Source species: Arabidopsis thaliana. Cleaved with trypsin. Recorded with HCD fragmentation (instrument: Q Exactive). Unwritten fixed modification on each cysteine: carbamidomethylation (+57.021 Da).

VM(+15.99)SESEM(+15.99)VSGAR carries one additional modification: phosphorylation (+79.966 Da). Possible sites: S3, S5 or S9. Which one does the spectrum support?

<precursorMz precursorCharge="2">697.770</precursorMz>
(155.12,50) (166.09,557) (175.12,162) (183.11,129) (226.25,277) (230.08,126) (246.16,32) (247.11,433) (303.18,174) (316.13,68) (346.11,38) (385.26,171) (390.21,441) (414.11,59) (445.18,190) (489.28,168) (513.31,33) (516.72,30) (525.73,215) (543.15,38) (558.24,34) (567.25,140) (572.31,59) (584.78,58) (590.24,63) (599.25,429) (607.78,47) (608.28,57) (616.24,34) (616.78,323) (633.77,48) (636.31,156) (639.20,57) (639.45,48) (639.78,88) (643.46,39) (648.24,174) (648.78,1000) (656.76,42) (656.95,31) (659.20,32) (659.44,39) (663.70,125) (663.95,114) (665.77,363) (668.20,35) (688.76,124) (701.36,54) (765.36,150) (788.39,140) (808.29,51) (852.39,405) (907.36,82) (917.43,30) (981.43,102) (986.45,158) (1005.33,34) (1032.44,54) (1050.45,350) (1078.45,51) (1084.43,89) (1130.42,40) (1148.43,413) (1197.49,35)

Answer: S3 (VM(+15.99)S(+79.97)ESEM(+15.99)VSGAR). The signal assigned to b3 at 414.11, y8 at 852.39 and y9 at 981.43 is compatible with S3 and not with S5. Ion(s) y4 at 390.21, y5 at 489.28 and y8 at 852.39: match for S3, no match for S9.

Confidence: 99%
Identified fragments: y1 175.12; b2-CH4SO 183.11; y2 246.16; b2 247.11; y3 303.18; b3-H3PO4 316.13; y4 390.21; b3 414.11; b4-H3PO4 445.18; y5 489.28; y10-H3PO4++ 525.73; b4 543.15; y6-CH4SO 572.31; y11-H3PO4++ 599.25; y11-CH4SO++ 616.24; y6 636.31; y11++ 648.24; p-H3PO4++ 648.78; p-CH4SO++ 665.77; p-H2O++ 688.76; y7-CH4SO 701.36; y7 765.36; y8-CH4SO 788.39; b7-H3PO4 808.29; y8 852.39; b8-H3PO4 907.36; y9-CH4SO 917.43; y9 981.43; b8 1005.33; y10-H3PO4 1050.45; y10-CH4SO 1084.43; y10-H2O 1130.42; y10 1148.43; y11-H3PO4 1197.49